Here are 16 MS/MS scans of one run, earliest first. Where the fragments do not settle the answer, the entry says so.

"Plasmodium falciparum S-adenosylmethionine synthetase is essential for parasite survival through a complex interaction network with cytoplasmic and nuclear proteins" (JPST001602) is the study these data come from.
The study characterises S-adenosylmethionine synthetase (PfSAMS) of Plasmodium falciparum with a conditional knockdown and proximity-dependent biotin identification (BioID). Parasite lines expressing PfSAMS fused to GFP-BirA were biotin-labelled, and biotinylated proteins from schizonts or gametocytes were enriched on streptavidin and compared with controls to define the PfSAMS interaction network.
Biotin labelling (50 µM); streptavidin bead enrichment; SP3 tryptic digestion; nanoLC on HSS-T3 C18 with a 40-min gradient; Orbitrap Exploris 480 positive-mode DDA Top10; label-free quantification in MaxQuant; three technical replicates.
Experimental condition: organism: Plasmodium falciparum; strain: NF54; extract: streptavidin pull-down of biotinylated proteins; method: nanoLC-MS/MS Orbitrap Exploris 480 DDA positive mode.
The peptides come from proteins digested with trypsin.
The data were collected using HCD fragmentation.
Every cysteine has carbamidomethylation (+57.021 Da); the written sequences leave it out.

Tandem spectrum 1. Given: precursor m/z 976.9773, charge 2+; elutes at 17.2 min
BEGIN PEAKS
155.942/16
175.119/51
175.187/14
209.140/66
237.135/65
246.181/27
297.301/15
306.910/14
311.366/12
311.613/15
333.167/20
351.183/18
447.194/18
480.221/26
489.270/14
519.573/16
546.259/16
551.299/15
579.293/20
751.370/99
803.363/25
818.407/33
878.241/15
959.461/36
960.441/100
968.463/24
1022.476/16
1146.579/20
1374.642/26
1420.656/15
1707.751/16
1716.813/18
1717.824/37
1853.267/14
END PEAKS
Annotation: y(2) +VK 246.181; y(4) +NE 489.270; y(7) +TNN 818.407; y(10) +NTL 1146.579; y(12) +NN 1374.642; y(15) +NEV 1716.813; b(2) +HV 237.135; b(3) +N 351.183; b(4) +E 480.221; b(5) +V 579.293; b(9) 1022.476; b(15) 1707.751; b(3)-H2O 333.167; a(2) 209.140; a(5) 551.299; precursor-NH3²⁺ 968.463; y(15) 13C 1717.824
Candidate sequences:
#1 HVNEVNNNTLTNNNEVK: confident, 99%

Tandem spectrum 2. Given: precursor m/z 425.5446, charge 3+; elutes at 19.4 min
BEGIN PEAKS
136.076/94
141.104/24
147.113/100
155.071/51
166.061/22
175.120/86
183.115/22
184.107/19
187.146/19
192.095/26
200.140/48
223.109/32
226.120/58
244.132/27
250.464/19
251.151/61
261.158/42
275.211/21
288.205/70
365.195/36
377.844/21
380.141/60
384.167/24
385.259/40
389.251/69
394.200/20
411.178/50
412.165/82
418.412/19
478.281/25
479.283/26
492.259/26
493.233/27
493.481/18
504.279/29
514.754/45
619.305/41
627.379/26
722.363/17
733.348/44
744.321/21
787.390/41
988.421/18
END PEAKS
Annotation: y(1) +R 175.120; y(2) +L 288.205; y(3) +T 389.251; y(4) +D 504.279; y(5) +D 619.305; y(6) +N 733.348; y(4)-NH3²⁺ 244.132; b(3)-H2O 411.178; b(3)-NH3 412.165; int. HIN 365.195; imm(Y) 136.076
Candidate sequences:
#1 QYHINDDTLR: confident, 99%

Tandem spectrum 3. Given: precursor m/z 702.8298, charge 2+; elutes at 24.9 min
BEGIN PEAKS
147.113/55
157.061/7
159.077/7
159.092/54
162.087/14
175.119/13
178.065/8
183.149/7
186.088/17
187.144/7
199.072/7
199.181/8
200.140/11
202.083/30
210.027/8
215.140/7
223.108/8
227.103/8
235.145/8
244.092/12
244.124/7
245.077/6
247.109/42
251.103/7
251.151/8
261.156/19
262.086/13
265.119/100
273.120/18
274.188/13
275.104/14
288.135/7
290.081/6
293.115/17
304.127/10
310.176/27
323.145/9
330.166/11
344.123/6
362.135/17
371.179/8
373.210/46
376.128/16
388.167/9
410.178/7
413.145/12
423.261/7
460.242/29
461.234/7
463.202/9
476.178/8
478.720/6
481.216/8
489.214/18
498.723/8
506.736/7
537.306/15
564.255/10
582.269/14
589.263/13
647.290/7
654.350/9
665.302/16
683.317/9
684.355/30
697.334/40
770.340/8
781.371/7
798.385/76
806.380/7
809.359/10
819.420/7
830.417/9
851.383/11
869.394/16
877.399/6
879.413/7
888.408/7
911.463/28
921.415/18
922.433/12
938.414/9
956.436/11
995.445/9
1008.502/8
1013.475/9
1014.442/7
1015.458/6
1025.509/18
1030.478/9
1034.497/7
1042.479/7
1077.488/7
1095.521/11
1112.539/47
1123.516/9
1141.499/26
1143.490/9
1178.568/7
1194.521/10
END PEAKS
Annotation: y(1) +K 147.113; y(2) +Y 310.176; y(3) +L 423.261; y(4) +N 537.306; y(5) +C 697.334; y(6) +T 798.385; y(7) +L 911.463; y(8) +N 1025.509; y(9) +S 1112.539; b(2) +EY 293.115; y(9)-NH3 1095.521; b(2)-H2O 275.104; b(3)-H2O 362.135; b(4)-H2O 476.178; b(5)-H2O 589.263; a(2) 265.119; int. TCN 376.128; int. CNL 388.167; int. NLTC 489.214
Candidate sequences:
#1 EYSNLTCNLYK: confident, 99%

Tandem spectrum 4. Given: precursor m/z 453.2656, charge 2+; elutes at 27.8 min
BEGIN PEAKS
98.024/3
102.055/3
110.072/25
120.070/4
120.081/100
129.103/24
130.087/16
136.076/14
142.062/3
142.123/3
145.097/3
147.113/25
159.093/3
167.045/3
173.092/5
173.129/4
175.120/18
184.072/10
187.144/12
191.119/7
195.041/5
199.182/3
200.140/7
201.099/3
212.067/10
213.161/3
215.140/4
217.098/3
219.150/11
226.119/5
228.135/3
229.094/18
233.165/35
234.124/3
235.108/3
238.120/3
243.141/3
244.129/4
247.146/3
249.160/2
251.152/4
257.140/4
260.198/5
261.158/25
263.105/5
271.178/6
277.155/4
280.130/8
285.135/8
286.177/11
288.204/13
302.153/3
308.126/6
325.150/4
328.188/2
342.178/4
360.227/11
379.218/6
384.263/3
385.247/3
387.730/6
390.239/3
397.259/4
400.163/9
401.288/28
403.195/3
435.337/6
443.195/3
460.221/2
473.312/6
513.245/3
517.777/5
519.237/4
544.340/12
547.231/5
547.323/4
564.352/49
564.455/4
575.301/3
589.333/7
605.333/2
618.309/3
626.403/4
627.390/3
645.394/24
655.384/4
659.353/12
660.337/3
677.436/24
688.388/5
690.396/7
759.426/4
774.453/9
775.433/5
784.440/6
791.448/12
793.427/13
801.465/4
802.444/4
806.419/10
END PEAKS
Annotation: y(1) +R 175.120; y(2) +L 288.204; y(3) +L 401.288; y(4) +Y 564.352; y(5) +L 677.436; b(2) +NN 229.094; b(3) +L 342.178; y(2)-NH3 271.178; y(3)-NH3 384.263; y(4)-NH3 547.323; y(6)-NH3 774.453; y(6)-NH3²⁺ 387.730; b(2)-NH3 212.067; b(3)-NH3 325.150; a(2) 201.099; int. LYL 390.239; imm(Y) 136.076
Candidate sequences:
#1 NNLYLLR: tentative, 50%
#2 NNLYILR: tentative, 50%
Leucine and isoleucine cannot be told apart here.

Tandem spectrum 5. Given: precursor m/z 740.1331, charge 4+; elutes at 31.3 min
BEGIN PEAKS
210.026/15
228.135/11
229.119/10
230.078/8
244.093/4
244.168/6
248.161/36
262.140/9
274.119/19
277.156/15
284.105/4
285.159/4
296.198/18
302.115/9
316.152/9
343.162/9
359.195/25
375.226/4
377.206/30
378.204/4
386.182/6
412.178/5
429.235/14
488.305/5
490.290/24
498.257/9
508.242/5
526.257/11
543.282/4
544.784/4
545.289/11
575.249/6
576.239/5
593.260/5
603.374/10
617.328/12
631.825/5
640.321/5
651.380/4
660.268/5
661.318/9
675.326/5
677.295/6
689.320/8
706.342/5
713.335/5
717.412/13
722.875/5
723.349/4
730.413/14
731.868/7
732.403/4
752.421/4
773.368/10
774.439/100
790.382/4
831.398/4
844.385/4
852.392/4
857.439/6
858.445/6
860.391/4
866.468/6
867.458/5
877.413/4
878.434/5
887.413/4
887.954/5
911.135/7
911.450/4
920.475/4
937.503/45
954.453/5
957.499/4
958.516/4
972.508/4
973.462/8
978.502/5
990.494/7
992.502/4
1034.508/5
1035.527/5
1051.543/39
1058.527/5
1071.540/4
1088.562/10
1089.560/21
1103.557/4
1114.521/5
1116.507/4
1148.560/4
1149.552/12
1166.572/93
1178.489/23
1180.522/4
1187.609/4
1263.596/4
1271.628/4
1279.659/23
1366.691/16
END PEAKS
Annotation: y(5) 617.328; y(6) +I 730.413; y(10) 1187.609; y(12)²⁺ +KE 722.875; b(2) +NI 228.135; b(9) 1071.540
Candidate sequences:
#1 NILDQKEETLIDTKEDDNLIENNIK: fairly confident, 90%
Probable co-eluting peptide: GVHSDLNETYFVGDINDVPK, 3+, precursor 740.36. Ions: y(2) 244.168; b(7) 723.349; b(8) 852.392; y(8) 857.439; b(10) 1116.507

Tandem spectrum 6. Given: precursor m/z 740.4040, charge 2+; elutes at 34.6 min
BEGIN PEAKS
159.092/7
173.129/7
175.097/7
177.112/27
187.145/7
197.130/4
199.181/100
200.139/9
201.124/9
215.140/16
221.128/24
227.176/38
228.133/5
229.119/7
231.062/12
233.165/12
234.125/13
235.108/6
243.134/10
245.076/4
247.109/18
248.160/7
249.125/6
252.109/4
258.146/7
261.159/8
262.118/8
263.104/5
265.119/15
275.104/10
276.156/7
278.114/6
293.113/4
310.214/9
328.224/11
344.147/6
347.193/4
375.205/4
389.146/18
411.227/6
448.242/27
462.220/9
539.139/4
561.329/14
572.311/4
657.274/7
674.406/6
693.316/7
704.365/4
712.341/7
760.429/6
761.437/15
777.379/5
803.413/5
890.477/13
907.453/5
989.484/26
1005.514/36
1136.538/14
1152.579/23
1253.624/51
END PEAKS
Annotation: y(2) +EK 276.156; y(3) +A 347.193; y(4) +T 448.242; y(5) +I 561.329; y(6) +L 674.406; y(7) +S 761.437; y(8) +E 890.477; y(9) +D 1005.514; y(10) +F 1152.579; y(11) +T 1253.624; b(2) +II 227.176; b(3) +T 328.224; y(2)-H2O 258.146; b(3)-H2O 310.214; b(5)-H2O 572.311; a(2) 199.181; int. SL-CO 173.129; int. IT-CO 187.145; int. IT-H2O 197.130; int. SL 201.124; int. IT 215.140; int. TF-CO 221.128; int. FD-CO 235.108; int. DE 245.076; int. TF 249.125; int. FD 263.104
Candidate sequences:
#1 IITFDESLITAEK: confident, 99%

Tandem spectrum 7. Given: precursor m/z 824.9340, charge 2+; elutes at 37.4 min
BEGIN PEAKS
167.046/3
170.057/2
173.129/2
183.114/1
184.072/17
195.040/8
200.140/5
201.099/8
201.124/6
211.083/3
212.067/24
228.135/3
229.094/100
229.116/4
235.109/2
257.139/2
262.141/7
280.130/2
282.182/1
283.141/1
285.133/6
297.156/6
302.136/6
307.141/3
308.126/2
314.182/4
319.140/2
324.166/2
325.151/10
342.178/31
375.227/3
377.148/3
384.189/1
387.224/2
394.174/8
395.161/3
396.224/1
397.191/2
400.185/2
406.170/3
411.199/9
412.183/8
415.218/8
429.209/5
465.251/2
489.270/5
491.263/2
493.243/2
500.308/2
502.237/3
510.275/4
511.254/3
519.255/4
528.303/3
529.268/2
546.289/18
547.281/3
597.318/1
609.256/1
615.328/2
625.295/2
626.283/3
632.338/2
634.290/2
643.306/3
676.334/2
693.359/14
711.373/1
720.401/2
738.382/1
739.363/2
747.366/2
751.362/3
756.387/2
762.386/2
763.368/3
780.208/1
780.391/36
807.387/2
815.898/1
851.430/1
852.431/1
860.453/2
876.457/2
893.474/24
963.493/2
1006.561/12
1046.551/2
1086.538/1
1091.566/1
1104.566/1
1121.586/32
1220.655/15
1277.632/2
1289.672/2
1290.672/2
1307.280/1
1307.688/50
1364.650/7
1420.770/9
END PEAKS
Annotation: y(2) +DK 262.141; y(3) +I 375.227; y(4) +N 489.270; y(5) +G 546.289; y(6) +F 693.359; y(7) +S 780.391; y(8) +I 893.474; y(9) +I 1006.561; y(10) +D 1121.586; y(11) +V 1220.655; y(12) +S 1307.688; y(13) +I 1420.770; b(2) +NN 229.094; b(3) +I 342.178; b(4) +S 429.209; b(6) +VD 643.306; b(7) +I 756.387; y(5)-NH3 529.268; y(6)-NH3 676.334; y(7)-H2O 762.386; y(7)-NH3 763.368; y(10)-NH3 1104.566; y(12)-H2O 1289.672; b(2)-H2O 211.083; b(2)-NH3 212.067; b(3)-H2O 324.166; b(3)-NH3 325.151; b(4)-H2O 411.199; b(4)-NH3 412.183; b(5)-NH3 511.254; b(6)-H2O 625.295; b(6)-NH3 626.283; b(7)-H2O 738.382; b(7)-NH3 739.363; a(2) 201.099; a(3) 314.182; int. IS-CO 173.129; int. IS-H2O 183.114; int. NI-CO 200.140; int. IS 201.124; int. NI 228.135; int. DI 229.116; int. SF 235.109; int. SVD 302.136; int. FGN 319.140; int. GNID 400.185; int. SFGN 406.170; int. ISVD 415.218; y(12)-H2O 13C 1290.672
Candidate sequences:
#1 NNISVDIISFGNIDK: confident, 99%

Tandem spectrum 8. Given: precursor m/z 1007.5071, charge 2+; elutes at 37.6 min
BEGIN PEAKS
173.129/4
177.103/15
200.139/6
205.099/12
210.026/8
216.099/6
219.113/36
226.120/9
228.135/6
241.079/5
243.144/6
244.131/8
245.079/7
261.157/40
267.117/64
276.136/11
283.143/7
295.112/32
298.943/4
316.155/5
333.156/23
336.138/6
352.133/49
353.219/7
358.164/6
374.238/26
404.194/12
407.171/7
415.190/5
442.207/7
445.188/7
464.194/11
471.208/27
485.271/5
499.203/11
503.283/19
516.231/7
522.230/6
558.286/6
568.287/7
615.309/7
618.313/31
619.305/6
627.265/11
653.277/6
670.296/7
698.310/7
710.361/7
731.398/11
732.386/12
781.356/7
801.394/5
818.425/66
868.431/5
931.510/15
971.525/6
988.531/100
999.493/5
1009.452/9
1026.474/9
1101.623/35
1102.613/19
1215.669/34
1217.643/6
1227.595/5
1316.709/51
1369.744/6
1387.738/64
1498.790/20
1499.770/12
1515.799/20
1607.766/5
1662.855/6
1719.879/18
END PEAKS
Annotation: y(2) +NK 261.157; y(3) +I 374.238; y(4) +E 503.283; y(5) +D 618.313; y(6) +I 731.398; y(7) +S 818.425; y(8) +I 931.510; y(9) +G 988.531; y(10) +L 1101.623; y(11) +N 1215.669; y(12) +T 1316.709; y(13) +A 1387.738; y(14) +Q 1515.799; y(15) +F 1662.855; y(16) +G 1719.879; b(2) +YM 295.112; b(3) +G 352.133; b(4) +F 499.203; b(5) +Q 627.265; b(6) +A 698.310; b(9) +TNL 1026.474; y(2)-H2O 243.144; y(2)-NH3 244.131; y(4)-H2O 485.271; y(7)-NH3 801.394; y(13)-H2O 1369.744; y(14)-NH3 1498.790; b(9)-NH3 1009.452; a(2) 267.117; a(4) 471.208; int. GF-CO 177.103; int. NL-CO 200.139; int. GF 205.099; int. TN 216.099; int. NL 228.135; int. DE 245.079; int. FQ 276.136; int. GFQ 333.156; int. MGF 336.138; int. IDE 358.164; int. GFQA 404.194
Candidate sequences:
#1 YMGFQATNLGISIDEINK: confident, 99%

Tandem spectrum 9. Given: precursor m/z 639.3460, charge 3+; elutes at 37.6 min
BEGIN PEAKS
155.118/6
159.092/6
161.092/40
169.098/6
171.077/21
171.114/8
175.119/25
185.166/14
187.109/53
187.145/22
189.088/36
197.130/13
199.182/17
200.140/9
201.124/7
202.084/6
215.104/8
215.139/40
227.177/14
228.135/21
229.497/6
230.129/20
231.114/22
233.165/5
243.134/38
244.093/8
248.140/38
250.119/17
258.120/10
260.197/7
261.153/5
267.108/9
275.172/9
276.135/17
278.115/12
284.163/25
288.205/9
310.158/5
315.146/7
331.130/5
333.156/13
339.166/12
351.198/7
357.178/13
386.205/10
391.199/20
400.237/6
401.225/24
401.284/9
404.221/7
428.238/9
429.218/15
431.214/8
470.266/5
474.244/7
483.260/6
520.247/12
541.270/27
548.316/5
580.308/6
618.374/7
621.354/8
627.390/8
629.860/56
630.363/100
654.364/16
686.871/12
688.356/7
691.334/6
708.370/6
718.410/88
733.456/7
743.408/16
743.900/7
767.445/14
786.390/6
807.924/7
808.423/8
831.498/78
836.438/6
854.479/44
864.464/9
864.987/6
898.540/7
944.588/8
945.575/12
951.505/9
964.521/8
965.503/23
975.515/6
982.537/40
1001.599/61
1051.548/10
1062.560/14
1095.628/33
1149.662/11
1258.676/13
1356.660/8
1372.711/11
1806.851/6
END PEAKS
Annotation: y(2) +QK 275.172; y(3) +E 404.221; y(4) +H 541.270; y(5) +L 654.364; y(6) +L 767.445; y(7) +S 854.479; y(8) +Q 982.537; y(9) +L 1095.628; y(9)²⁺ 548.316; y(10) +Y 1258.676; y(11) +N 1372.711; y(11)²⁺ 686.871; y(12)²⁺ +I 743.408; y(13)²⁺ +E 807.924; y(14)²⁺ +L 864.464; b(2) +ST 189.088; b(4) +LE 431.214; b(9) 1062.560; y(3)-H2O 386.205; y(8)-H2O 964.521; y(8)-NH3 965.503; y(8)-NH3²⁺ 483.260; b(2)-H2O 171.077; b(3)-H2O 284.163; a(2) 161.092; int. EIN-H2O 339.166; int. EIN 357.178; int. INY 391.199; int. LEIN 470.266; y(13)²⁺ 13C 808.423
Candidate sequences:
#1 STLEINYLQSLLHEQK: confident, 99%

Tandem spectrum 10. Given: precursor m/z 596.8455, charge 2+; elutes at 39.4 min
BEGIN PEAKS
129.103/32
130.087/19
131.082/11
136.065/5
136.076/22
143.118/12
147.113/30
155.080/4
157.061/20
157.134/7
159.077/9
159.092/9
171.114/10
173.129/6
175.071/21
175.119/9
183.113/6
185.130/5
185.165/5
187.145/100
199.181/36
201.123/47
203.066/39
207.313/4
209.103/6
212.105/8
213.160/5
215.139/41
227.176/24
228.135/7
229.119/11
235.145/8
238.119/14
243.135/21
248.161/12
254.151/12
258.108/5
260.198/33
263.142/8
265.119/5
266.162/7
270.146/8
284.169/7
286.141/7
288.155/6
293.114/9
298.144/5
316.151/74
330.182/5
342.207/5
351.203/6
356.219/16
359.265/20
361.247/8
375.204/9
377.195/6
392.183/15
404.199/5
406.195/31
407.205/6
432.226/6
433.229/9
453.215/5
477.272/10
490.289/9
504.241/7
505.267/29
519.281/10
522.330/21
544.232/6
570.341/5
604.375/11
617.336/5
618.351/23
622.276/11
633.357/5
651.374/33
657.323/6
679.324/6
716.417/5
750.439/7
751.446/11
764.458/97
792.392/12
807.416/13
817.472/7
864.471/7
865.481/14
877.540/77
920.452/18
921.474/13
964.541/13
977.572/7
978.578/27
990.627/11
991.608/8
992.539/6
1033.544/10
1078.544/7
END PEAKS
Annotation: y(1) +K 147.113; y(2) +L 260.198; y(3) +V 359.265; y(4) +Y 522.330; y(5) +E 651.374; y(6) +L 764.458; y(7) +I 877.540; y(8) +I 990.627; b(2) +SD 203.066; b(3) +I 316.151; y(1)-H2O 129.103; y(1)-NH3 130.087; y(5)-H2O 633.357; b(3)-H2O 298.144; a(2) 175.071; a(3) 288.155; int. ILE 356.219; int. EYV 392.183; int. LEY 406.195; int. LEYV 505.267; int. ILEY 519.281; imm(Y) 136.076
Candidate sequences:
#1 SDIILEYVLK: confident, 99%
Probable co-eluting peptide: TLLNFIEITK, 2+, precursor 596.35. Ions: b(2) 215.139; y(2) 248.161; y(3) 361.247; y(4) 490.289; y(6) 750.439; y(8) 977.572

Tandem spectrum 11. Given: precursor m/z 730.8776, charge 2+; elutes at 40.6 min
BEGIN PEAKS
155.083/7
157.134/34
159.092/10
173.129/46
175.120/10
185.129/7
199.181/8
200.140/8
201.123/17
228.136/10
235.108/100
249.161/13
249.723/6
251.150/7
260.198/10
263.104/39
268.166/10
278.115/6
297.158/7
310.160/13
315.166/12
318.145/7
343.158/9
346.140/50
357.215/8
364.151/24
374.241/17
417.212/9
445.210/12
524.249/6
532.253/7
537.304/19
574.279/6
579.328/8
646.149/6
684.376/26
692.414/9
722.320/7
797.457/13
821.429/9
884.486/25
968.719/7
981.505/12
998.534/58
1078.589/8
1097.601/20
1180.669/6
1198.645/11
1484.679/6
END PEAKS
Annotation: y(2) +LK 260.198; y(3) +N 374.241; y(4) +Y 537.304; y(5) +F 684.376; y(6) +L 797.457; y(7) +S 884.486; y(8) +N 998.534; y(9) +V 1097.601; y(10) +T 1198.645; b(2) +DF 263.104; b(3) +T 364.151; y(3)-NH3 357.215; y(8)-NH3 981.505; b(3)-H2O 346.140; b(4)-H2O 445.210; a(2) 235.108; int. TV-CO 173.129; int. NL-CO 200.140; int. TV 201.123; int. NL 228.136; int. YN 278.115; int. TVN-H2O 297.158; int. TVN 315.166
Candidate sequences:
#1 DFTVNSLFYNLK: confident, 99%

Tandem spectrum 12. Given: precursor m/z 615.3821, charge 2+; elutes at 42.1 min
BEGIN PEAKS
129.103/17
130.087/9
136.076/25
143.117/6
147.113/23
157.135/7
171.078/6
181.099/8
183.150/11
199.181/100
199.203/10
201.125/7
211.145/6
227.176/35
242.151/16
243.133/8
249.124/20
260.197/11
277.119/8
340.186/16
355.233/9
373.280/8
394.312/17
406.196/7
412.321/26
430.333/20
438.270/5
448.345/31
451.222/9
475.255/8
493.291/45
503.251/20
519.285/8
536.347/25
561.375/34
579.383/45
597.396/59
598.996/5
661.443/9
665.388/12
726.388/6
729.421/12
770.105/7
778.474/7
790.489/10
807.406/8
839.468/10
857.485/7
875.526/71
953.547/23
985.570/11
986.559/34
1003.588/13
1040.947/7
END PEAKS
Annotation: y(1) +K 147.113; y(2) +L 260.197; y(3) +L 373.280; y(4) +Y 536.347; y(5) +E 665.388; y(6) +L 778.474; y(7) +P 875.526; y(7)²⁺ 438.270; y(8) +Q 1003.588; b(2) +II 227.176; b(3) +Q 355.233; b(7) 857.485; y(1)-H2O 129.103; y(1)-NH3 130.087; y(8)-H2O 985.570; y(8)-NH3 986.559; y(8)-H2O²⁺ 493.291; b(7)-H2O 839.468; b(8)-NH3 953.547; a(2) 199.181; int. PL-CO 183.150; int. PL 211.145; int. IQ 242.151; int. LE 243.133; int. PLE 340.186; int. LEY 406.196; int. PLEY 503.251; int. LEYL 519.285; int. PLEYLL 729.421; imm(Y) 136.076
Candidate sequences:
#1 IIQPLEYLLK: confident, 99%

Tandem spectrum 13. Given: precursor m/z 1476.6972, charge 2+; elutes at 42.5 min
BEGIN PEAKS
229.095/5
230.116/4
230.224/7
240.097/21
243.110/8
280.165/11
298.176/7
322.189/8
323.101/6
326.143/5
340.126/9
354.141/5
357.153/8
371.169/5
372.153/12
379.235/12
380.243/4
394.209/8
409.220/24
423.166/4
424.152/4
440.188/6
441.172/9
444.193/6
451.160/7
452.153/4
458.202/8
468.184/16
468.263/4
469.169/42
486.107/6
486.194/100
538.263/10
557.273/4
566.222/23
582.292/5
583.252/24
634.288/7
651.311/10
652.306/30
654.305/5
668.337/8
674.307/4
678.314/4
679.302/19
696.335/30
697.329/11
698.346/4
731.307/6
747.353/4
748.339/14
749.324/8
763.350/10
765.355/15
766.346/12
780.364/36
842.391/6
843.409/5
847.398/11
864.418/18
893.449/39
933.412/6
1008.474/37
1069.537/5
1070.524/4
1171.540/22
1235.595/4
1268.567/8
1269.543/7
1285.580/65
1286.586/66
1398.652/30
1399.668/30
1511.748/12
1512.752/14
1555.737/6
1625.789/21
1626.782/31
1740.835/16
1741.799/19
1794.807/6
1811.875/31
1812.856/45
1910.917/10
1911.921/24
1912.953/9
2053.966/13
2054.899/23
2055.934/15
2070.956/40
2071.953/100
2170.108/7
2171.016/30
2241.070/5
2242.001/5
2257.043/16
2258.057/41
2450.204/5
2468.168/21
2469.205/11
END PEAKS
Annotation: y(2) +FR 322.189; y(3) +S 409.220; y(4) +E 538.263; y(5) +N 652.306; y(6) +Q 780.364; y(7) +I 893.449; y(8) +D 1008.474; y(9) +Y 1171.540; y(10) +N 1285.580; y(11) +I 1398.652; y(12) +L 1511.748; y(13) +N 1625.789; y(14) +D 1740.835; y(15) +A 1811.875; y(16) +V 1910.917; y(17) +C 2070.956; y(19) +SV 2257.043; b(3) +(ac)-SQN 372.153; b(4) +N 486.194; b(5) +P 583.252; b(6) +L 696.335; y(5)-H2O 634.288; y(10)-NH3 1268.567; b(2)-H2O 240.097; b(3)-H2O 354.141; b(4)-H2O 468.184; b(4)-NH3 469.169; b(5)-NH3 566.222; b(6)-H2O 678.314; b(6)-NH3 679.302; b(7)-H2O 765.355; b(7)-NH3 766.346; b(8)-H2O 864.418; a(2) 230.116; a(4) 458.202; a(6) 668.337; int. NN 229.095; int. QN 243.110; int. PLS-H2O 280.165; int. PLS 298.176; int. QNN 357.153; int. PLSVC 557.273; y(10) 13C 1286.586; y(12) 13C 1512.752; y(13) 13C 1626.782; y(19) 13C 2258.057
Candidate sequences:
#1 (ac)-SQNNPLSVCVADNLINYDIQNESFR: confident, 99%

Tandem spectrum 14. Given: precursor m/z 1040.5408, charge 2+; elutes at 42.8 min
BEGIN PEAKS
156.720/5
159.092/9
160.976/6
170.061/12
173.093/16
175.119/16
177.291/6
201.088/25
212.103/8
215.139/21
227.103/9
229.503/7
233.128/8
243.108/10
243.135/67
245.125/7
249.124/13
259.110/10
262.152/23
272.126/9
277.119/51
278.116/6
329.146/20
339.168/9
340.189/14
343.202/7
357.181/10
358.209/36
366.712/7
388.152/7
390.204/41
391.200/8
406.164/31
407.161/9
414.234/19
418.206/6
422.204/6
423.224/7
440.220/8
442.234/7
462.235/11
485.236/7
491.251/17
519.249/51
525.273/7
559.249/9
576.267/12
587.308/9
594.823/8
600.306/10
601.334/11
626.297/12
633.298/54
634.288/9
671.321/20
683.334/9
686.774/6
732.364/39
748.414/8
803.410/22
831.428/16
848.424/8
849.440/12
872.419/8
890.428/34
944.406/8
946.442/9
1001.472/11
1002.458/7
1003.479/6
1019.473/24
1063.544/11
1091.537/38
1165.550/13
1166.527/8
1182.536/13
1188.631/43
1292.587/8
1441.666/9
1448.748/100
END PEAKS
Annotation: y(3) +PNK 358.209; y(6) +SGV 601.334; y(11) 1188.631; y(11)²⁺ 594.823; y(13) +PY 1448.748; b(2) +IE 243.135; b(3) +F 390.204; b(4) +E 519.249; a(2) 215.139; a(4) 491.251; int. EIP 340.189; int. EFE-H2O 388.152; int. FSGV 391.200; int. EFE 406.164; int. PYPEL 600.306
Candidate sequences:
#1 IEFEIPYPELTFSGVPNK: fairly confident, 90%

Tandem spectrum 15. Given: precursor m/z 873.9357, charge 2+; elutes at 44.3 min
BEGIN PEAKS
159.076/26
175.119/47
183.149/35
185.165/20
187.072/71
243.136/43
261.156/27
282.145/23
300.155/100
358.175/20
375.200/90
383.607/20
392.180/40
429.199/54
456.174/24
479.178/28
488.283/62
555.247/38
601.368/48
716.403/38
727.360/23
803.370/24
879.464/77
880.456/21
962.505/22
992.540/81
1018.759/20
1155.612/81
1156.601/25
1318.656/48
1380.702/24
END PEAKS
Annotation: y(2) +NK 261.156; y(3) +N 375.200; y(4) +I 488.283; y(5) +I 601.368; y(6) +D 716.403; y(7) +Y 879.464; y(8) +I 992.540; y(9) +Y 1155.612; y(10) +Y 1318.656; b(2) +DA 187.072; b(3) +I 300.155; b(4) +E 429.199; y(3)-NH3 358.175; b(3)-H2O 282.145; a(2) 159.076; int. IE 243.136; int. IYD 392.180; int. EYY 456.174; int. YIYD 555.247
Candidate sequences:
#1 DAIEYYIYDIINNK: confident, 99%

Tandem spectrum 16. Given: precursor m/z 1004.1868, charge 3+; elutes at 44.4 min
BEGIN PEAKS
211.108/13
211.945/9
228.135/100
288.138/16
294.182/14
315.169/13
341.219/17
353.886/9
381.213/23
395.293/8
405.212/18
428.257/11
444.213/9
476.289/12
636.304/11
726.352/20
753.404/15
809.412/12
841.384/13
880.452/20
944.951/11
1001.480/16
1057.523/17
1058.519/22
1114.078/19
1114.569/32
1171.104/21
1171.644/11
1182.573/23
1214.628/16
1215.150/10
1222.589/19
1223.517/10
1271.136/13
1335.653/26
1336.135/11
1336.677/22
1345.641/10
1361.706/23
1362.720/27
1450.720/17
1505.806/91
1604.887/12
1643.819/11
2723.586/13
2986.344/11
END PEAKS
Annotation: y(2) +FK 294.182; y(3) +S 381.213; y(7) 809.412; y(7)²⁺ 405.212; y(8) +A 880.452; y(11) +ENV 1222.589; y(12) +I 1335.653; y(15) +GHN 1643.819; y(19)²⁺ 1057.523; y(20)²⁺ +I 1114.078; y(23)²⁺ +NSI 1271.136; b(2) +LN 228.135; b(3) +L 341.219; b(2)-NH3 211.108; int. NSI 315.169; int. LENS 444.213
Candidate sequences:
#1 LNLENSIIIIDEGHNIENVAEEAVSFK: fairly confident, 90%